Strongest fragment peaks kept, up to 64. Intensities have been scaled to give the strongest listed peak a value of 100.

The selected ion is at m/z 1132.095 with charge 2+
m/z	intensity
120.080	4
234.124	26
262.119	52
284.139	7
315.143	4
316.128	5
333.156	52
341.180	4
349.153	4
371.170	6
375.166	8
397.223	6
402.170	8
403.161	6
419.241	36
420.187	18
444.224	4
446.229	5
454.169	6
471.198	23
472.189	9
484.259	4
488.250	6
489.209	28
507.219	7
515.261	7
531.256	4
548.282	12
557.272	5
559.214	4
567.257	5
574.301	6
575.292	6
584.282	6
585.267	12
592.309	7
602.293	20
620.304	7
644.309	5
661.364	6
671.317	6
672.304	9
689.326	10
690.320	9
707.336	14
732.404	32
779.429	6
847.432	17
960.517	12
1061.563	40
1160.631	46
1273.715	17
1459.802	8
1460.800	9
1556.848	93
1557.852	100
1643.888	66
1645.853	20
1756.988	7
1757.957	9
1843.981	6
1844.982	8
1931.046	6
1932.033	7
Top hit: NFASSISPWIVTLDALEPFR (prob. 99%)
Backbone bonds with an ion: 16 of 19 | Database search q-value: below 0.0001 | Protein's organism: Cellulophaga lytica | Residues whose order the peaks leave open: N1-F2, P18-R20
Peak assignments: 419.241 is y3+, 548.282 is y4+, 661.364 is y5+, 732.404 is y6+, 847.432 is y7+, 960.517 is y8+, 1061.563 is y9+, 1160.631 is y10+, 1273.715 is y11+, 1459.802 is y12+, 1556.848 is y13+, 1643.888 is y14+, 1843.981 is y16+, 262.119 is b2+, 333.156 is b3+, 420.187 is b4+, 507.219 is b5+, 620.304 is b6+, 707.336 is b7+, 531.256 is y4-NH3+, 315.143 is b3-H2O+, 316.128 is b3-NH3+, 403.161 is b4-NH3+, 489.209 is b5-H2O+, 602.293 is b6-H2O+, 689.326 is b7-H2O+, 234.124 is a2+, 592.309 is a6+, 284.139 is internal PW, 371.170 is internal SPW, 397.223 is internal PWI, 484.259 is internal ISPW, 120.080 is immonium F, 1460.800 is y12+ iso1, 1557.852 is y13+ iso1, 1844.982 is y16+ iso1

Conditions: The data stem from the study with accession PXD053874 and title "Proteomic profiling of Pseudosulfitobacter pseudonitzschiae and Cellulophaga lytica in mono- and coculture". Species in the dataset: Cellulophaga lytica and Pseudosulfitobacter pseudonitzschiae. The proteins underwent trypsin digestion. Data were collected with HCD fragmentation on Orbitrap Exploris 480.